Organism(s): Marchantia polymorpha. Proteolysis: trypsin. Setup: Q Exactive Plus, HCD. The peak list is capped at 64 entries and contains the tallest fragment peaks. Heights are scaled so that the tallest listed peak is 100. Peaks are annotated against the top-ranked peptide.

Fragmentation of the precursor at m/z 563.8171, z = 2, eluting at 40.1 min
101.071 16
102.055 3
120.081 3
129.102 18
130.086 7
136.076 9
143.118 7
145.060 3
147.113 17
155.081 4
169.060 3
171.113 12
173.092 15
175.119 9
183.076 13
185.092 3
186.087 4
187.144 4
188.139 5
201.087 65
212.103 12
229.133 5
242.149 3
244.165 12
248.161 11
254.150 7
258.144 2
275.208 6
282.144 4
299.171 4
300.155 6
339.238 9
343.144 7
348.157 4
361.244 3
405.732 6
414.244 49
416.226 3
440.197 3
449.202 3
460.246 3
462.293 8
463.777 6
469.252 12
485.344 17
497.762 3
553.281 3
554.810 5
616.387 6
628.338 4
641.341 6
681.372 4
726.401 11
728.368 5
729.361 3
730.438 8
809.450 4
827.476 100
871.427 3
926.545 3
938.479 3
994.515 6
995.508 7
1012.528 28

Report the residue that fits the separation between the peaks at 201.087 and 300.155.
The observed gap, 99.068, agrees with the residue mass of valine (V), 99.068.

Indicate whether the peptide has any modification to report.
No modifications to list.

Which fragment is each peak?
147.113 = y1 | 275.208 = y2 | 485.344 = y4 | 616.387 = y5 | 827.476 = y7 | 414.244 = y7^2 | 926.545 = y8 | 463.777 = y8^2 | 201.087 = b2 | 300.155 = b3 | 129.102 = y1-H2O | 130.086 = y1-NH3 | 405.732 = y7-NH3^2 | 183.076 = b2-H2O | 282.144 = b3-H2O | 102.055 = a1 | 173.092 = a2 | 554.810 = precursor-H2O^2 | 143.118 = internal-AV-CO | 171.113 = internal-AV | 212.103 = internal-PN | 339.238 = internal-PIK | 343.144 = internal-PNM | 440.197 = internal-PNMP | 553.281 = internal-PNMPI | 681.372 = internal-PNMPIK

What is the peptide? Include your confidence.
EAVPNMPIKK
Match probability: 99%